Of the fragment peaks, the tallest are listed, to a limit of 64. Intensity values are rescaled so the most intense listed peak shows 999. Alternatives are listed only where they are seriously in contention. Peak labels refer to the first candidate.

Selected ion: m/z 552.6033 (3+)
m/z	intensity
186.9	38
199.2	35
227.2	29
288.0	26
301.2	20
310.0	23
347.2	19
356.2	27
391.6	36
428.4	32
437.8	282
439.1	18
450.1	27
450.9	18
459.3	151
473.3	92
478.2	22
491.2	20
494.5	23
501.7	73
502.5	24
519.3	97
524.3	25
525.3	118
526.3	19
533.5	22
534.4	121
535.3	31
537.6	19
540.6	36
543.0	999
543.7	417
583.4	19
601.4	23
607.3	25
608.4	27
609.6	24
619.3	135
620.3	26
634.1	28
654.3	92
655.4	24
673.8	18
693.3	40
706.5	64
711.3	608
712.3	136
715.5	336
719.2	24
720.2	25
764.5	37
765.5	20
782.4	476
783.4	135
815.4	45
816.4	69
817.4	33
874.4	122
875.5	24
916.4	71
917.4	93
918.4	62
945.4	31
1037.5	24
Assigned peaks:
y5	525.3
y6 +E	654.3
y7 +G	711.3
y7(2+)	356.2
y8 +Y	874.4
y8(2+)	437.8
y9 +Y	1037.5
y9(2+)	519.3
y12(2+) +YTQ	715.5
b2 +LI	227.2
b4 +YT	491.2
b5 +Q	619.3
b6 +Y	782.4
b7 +Y	945.4
b8(2+) +G	501.7
y7-18	693.3
b6-18	764.5
a2	199.2
b7(2+) or b4-18	473.3
y5+i	526.3
b5+i	620.3
y6+i	655.4
y7+i	712.3
b6+i	783.4
y8+i	875.5
Ranked matches:
  LIYTQYYGESGAYK	99%
PTMs: none | Calculated mass: 1654.7879 Da | Error: +0.1 ppm | Matched intensity: 52% | Bonds covered: 7 of 13 | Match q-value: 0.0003

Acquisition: Sampled organism(s): Clostridioides difficile 050-P50-2011. Conditions of this sample: material: cells (cytoplasmic proteome); genotype: wild type; treatment: low iron; dose: 0.2 µM iron; time: exponential growth phase; medium: Clostridium difficile minimal medium (CDMM). Digestion of the proteins employed trypsin. These are CID spectra acquired on LTQ Orbitrap Elite. Fragment m/z values are accurate only to about 0.5.